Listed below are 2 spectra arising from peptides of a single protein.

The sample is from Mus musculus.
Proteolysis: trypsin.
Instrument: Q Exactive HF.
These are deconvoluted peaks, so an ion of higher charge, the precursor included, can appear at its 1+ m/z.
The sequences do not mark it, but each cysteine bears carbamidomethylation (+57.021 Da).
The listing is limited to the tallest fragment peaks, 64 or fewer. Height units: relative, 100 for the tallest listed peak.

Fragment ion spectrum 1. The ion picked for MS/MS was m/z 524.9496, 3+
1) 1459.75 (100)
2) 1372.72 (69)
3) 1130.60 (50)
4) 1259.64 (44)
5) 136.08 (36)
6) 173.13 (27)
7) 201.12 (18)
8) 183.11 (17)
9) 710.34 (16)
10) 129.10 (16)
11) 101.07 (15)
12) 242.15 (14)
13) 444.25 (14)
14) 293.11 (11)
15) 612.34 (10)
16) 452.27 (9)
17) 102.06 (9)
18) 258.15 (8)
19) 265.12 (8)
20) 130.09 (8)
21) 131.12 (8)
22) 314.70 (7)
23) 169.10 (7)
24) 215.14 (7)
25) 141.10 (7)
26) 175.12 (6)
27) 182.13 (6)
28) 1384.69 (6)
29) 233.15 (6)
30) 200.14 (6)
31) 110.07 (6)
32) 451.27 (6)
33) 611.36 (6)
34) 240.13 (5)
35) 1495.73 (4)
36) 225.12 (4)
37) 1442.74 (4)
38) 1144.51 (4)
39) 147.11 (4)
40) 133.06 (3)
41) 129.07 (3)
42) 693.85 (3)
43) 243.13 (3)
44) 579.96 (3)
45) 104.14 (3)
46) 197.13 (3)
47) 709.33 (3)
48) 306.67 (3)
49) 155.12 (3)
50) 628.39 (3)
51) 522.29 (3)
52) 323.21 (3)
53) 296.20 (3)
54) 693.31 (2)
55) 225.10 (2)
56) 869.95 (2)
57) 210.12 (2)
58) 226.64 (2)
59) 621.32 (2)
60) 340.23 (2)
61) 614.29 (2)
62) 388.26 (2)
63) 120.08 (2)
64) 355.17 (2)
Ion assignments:
175.12	y(1) +R
628.39	y(5)
314.70	y(5) 2+
522.29	y(9) 2+
1130.60	y(10) +S
1259.64	y(11) +E
1372.72	y(12) +L
1459.75	y(13) +S
201.12	b(2) +IS
611.36	y(5)-NH3
621.32	y(11)-H2O 2+
1442.74	y(13)-NH3
183.11	b(2)-H2O
296.20	b(3)-H2O
173.13	a(2)
197.13	int(PV)
215.14	int(LE-CO)
225.12	int(LE-H2O)
243.13	int(LE)
101.07	Imm-Q
102.06	Imm-E
Possible identities:
  ISLESSQAEPVRTR (confidence 99%)

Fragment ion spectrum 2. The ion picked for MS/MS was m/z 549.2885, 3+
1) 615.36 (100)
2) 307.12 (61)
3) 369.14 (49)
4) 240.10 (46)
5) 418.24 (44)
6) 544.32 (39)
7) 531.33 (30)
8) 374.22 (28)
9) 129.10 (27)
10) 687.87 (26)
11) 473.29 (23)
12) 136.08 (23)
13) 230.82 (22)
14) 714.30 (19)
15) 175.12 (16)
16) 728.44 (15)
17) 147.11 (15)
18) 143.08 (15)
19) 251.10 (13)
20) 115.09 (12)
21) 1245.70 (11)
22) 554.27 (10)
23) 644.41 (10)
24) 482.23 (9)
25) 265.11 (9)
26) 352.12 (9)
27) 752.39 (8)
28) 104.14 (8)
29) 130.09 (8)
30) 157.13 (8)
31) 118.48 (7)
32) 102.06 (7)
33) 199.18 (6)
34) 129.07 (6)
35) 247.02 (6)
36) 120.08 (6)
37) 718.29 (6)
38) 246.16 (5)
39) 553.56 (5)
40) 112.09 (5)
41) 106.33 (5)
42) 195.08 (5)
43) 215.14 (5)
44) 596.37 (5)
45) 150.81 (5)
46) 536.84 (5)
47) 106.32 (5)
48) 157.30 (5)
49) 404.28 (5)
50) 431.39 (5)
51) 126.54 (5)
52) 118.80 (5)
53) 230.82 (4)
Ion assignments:
175.12	y(1) +R
418.24	y(4) +VSG
531.33	y(5) +L
644.41	y(6) +L
1245.70	y(11)
687.87	y(12) 2+ +E
752.39	y(13) 2+ +E
143.08	b(2) +AA
115.09	a(2)
102.06	Imm-E
Possible identities:
  AAEESRETQLLVSGR (confidence 99%)

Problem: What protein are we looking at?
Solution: Proliferation marker protein Ki-67 (Mki67, E9PVX6).